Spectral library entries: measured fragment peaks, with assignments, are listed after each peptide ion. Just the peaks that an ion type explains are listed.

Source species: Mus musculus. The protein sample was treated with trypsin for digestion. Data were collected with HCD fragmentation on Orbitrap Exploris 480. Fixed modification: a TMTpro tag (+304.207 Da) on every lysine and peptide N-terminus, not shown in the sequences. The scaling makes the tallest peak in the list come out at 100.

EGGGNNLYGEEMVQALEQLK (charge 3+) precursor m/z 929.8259
101.072 -- 6.0 = Q immonium
102.055 -- 7.2 = E immonium
104.054 -- 5.4 = M immonium
136.076 -- 33.9 = Y immonium
187.072 -- 17.4 = internal GE
200.104 -- 7.6 = internal QA
221.093 -- 5.4 = internal YG
228.135 -- 9.1 = internal NL
243.135 -- 6.0 = internal LE
259.093 -- 8.8 = internal EE
299.172 -- 6.6 = internal VQA
305.215 -- 16.8 = tag ion
313.188 -- 5.6 = internal QAL
316.115 -- 19.9 = internal GEE
350.136 -- 13.6 = internal YGE
434.258 -- 16.2 = b1
451.321 -- 100.0 = y1
479.179 -- 15.5 = internal YGEE
491.280 -- 5.9 = b2
548.302 -- 5.3 = b3
564.406 -- 48.7 = y2
605.324 -- 6.1 = b4
675.439 -- 13.3 = y3-NH3
692.466 -- 25.5 = y3
719.368 -- 15.6 = b5
803.499 -- 8.2 = y4-H2O
821.509 -- 33.1 = y4
833.411 -- 64.9 = b6
918.500 -- 11.1 = a7
934.593 -- 20.7 = y5
946.495 -- 83.7 = b7
978.027 -- 5.2 = y14²⁺
1005.630 -- 15.3 = y6
1081.564 -- 8.1 = a8
1092.533 -- 5.8 = b8-NH3
1109.559 -- 44.5 = b8
1133.690 -- 6.8 = y7
1166.581 -- 10.1 = b9
1295.623 -- 11.4 = b10
1424.666 -- 16.3 = b11
1555.708 -- 8.9 = b12
1654.774 -- 5.2 = b13
ID confidence: 0.99

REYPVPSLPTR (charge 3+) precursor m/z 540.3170
112.088 -- 10.9 = R-NH3 immonium
136.076 -- 40.9 = Y immonium
158.093 -- 12.9 = y1-NH3
167.082 -- 7.0 = internal PS-H2O
171.114 -- 7.3 = internal PT-CO
175.120 -- 51.6 = y1
185.093 -- 9.6 = internal PS
199.109 -- 9.9 = internal PT
231.162 -- 6.9 = b1²⁺
259.141 -- 9.3 = y2-NH3
295.684 -- 13.0 = b2²⁺
305.215 -- 14.9 = tag ion
356.194 -- 45.0 = y3-NH3
373.221 -- 19.4 = y3
377.216 -- 7.6 = b3²⁺
425.743 -- 20.7 = b4²⁺
475.277 -- 15.0 = b5²⁺
486.306 -- 8.7 = y4
523.804 -- 7.5 = b6²⁺
558.315 -- 8.8 = b7-H2O²⁺
567.320 -- 20.3 = b7²⁺
573.336 -- 39.1 = y5
623.861 -- 6.5 = b8²⁺
652.381 -- 7.5 = y6-H2O
653.364 -- 9.2 = y6-NH3
670.391 -- 100.0 = y6
736.399 -- 31.0 = b3-NH3
769.460 -- 6.4 = y7
866.513 -- 43.2 = y8
1029.577 -- 16.0 = y9
1158.619 -- 15.3 = y10
ID confidence: 0.99

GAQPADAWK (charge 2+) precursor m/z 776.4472
159.092 -- 5.3 = W immonium
284.125 -- 12.4 = internal PAD
305.215 -- 24.0 = tag ion
355.163 -- 12.0 = internal PADA
362.237 -- 26.6 = b1
405.279 -- 13.7 = a2
433.274 -- 46.7 = b2
451.322 -- 57.8 = y1
533.339 -- 29.4 = a3
541.242 -- 5.4 = internal PADAW
551.311 -- 2.0 = y7-H2O²⁺
561.334 -- 100.0 = b3
637.402 -- 38.0 = y2
658.389 -- 4.8 = b4
701.430 -- 6.6 = a5
708.440 -- 58.2 = y3
729.426 -- 10.9 = b5
767.931 -- 2.2 = parent-NH3²⁺
823.468 -- 16.6 = y4
827.425 -- 1.8 = b6-NH3
844.453 -- 62.8 = b6
894.506 -- 8.9 = y5
915.491 -- 29.1 = b7
991.558 -- 70.4 = y6
1073.577 -- 8.5 = a8
1101.561 -- 8.0 = b8
1102.591 -- 6.4 = y7-NH3
ID confidence: 0.99

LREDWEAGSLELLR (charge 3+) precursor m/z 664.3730
102.056 -- 18.2 = E immonium
112.088 -- 11.1 = R-NH3 immonium
157.109 -- 6.0 = y1-H2O
158.093 -- 19.8 = y1-NH3
159.092 -- 39.4 = W immonium
175.120 -- 100.0 = y1
199.181 -- 6.0 = internal LL-CO
227.176 -- 5.6 = internal LL
243.135 -- 9.9 = internal LE
271.177 -- 14.2 = y2-NH3
287.704 -- 6.6 = b2²⁺
288.203 -- 9.3 = y2
305.215 -- 8.6 = tag ion
384.262 -- 8.6 = y3-NH3
401.288 -- 31.4 = y3
409.740 -- 76.8 = b4²⁺
418.298 -- 9.1 = b1
530.331 -- 11.3 = y4
557.375 -- 7.0 = b2-NH3
567.302 -- 11.0 = b6²⁺
602.821 -- 5.8 = b7²⁺
631.331 -- 10.3 = b8²⁺
643.417 -- 6.1 = y5
674.847 -- 32.8 = b9²⁺
686.416 -- 6.1 = b3-NH3
722.384 -- 6.8 = b10-H2O²⁺
730.448 -- 9.9 = y6
731.389 -- 15.4 = b10²⁺
787.470 -- 34.6 = y7
795.911 -- 37.7 = b11²⁺
801.446 -- 26.5 = b4-NH3
858.508 -- 61.6 = y8
969.540 -- 8.7 = y9-H2O
987.554 -- 22.5 = y9
1173.630 -- 72.7 = y10
1288.658 -- 9.8 = y11
1417.699 -- 10.7 = y12
ID confidence: 0.99

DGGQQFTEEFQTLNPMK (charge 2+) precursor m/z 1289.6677
120.081 -- 6.3 = F immonium
212.104 -- 3.0 = internal NP
276.135 -- 2.5 = internal QF
305.215 -- 14.3 = tag ion
420.242 -- 25.9 = b1
451.321 -- 48.5 = y1
457.241 -- 2.5 = internal QTLN
477.265 -- 4.4 = b2
534.286 -- 6.5 = b3
582.363 -- 8.2 = y2
633.355 -- 3.3 = y8-NH3²⁺
634.350 -- 6.9 = a4
661.406 -- 3.2 = y3-H2O
662.346 -- 18.1 = b4
679.416 -- 100.0 = y3
762.410 -- 7.6 = a5
776.432 -- 5.0 = y4-NH3
790.405 -- 25.1 = b5
793.460 -- 25.7 = y4
906.544 -- 6.7 = y5
909.478 -- 6.2 = a6
937.474 -- 17.6 = b6
1007.591 -- 7.7 = y6
1020.509 -- 4.0 = b7-H2O
1038.522 -- 8.1 = b7
1118.624 -- 2.5 = y7-NH3
1139.567 -- 2.6 = a8
1149.556 -- 3.1 = b8-H2O
1167.565 -- 11.8 = b8
1268.609 -- 3.8 = a9
1282.713 -- 3.1 = y8
1296.606 -- 15.9 = b9
1443.675 -- 8.6 = b10
1571.733 -- 6.1 = b11
1654.768 -- 2.8 = b12-H2O
1672.791 -- 3.0 = b12
ID confidence: 0.99